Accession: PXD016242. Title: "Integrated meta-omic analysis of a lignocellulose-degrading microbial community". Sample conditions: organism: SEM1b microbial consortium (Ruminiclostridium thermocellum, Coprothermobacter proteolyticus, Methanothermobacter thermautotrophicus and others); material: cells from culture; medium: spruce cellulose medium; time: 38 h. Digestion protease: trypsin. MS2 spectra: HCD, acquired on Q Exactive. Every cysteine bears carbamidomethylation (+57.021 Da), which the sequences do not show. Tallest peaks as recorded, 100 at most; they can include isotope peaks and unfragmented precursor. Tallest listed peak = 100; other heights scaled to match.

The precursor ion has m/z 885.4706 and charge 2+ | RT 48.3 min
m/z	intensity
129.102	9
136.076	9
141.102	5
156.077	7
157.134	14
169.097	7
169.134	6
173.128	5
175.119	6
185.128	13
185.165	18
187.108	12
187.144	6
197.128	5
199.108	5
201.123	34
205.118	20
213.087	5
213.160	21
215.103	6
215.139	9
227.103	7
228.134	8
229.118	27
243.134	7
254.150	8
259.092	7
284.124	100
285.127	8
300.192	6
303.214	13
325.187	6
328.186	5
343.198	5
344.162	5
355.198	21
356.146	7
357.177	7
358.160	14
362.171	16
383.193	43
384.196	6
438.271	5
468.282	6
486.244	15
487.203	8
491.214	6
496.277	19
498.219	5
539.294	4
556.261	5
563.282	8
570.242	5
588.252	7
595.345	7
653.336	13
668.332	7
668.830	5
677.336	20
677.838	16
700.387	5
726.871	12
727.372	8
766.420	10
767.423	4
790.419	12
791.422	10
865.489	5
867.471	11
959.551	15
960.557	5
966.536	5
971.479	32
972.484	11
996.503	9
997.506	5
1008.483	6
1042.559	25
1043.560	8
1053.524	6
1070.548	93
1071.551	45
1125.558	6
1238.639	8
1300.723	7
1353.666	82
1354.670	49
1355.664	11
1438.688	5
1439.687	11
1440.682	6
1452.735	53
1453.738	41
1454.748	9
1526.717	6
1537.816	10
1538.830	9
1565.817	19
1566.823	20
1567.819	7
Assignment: DLEETLNRVPADVIVS, 99%
Formula: C76H128N20O28
Calculated mass: 1768.9207 Da
Precursor error: +3.4 ppm
Backbone bonds with an ion: 10 of 15
Protein match: CobW/HypB/UreG nucleotide-binding domain-containing protein (COPRO5265_1089, B5Y9F3)
Measured neutral mass: 1768.927 Da
Peptide ends: one end was not made by the enzyme
Residues the ladder does not order: D1-L2, L6-R8, P10-A11, V15-S16
Explained peaks:
205.118 y2
700.387 y7
229.118 b2
358.160 b3
487.203 b4
588.252 b5
971.479 b8
486.244 b8^2
1070.548 b9
1238.639 b11
1353.666 b12
677.336 b12^2
1452.735 b13
726.871 b13^2
1565.817 b14
187.108 y2-H2O
300.192 y3-H2O
570.242 b5-H2O
1053.524 b9-NH3
668.332 b12-H2O^2
201.123 a2
1042.559 a9
1537.816 a14
141.102 internal PA-CO
169.097 internal PA
169.134 internal VP-CO
185.165 internal VI-CO
187.144 internal TL-CO
197.128 internal VP
213.160 internal VI
215.103 internal DV
215.139 internal TL
228.134 internal LN
243.134 internal LE
259.092 internal EE
284.124 internal PAD
328.186 internal DVI
383.193 internal VPAD
496.277 internal PADVI
595.345 internal PADVIV
285.127 internal PAD+i
384.196 internal VPAD+i
668.830 b12-H2O^2+i
677.838 b12^2+i
727.372 b13^2+i
972.484 b8+i
1043.560 a9+i
1071.551 b9+i
1354.670 b12+i
1355.664 b12+2i
1453.738 b13+i
1454.748 b13+2i
1538.830 a14+i
1566.823 b14+i
1567.819 b14+2i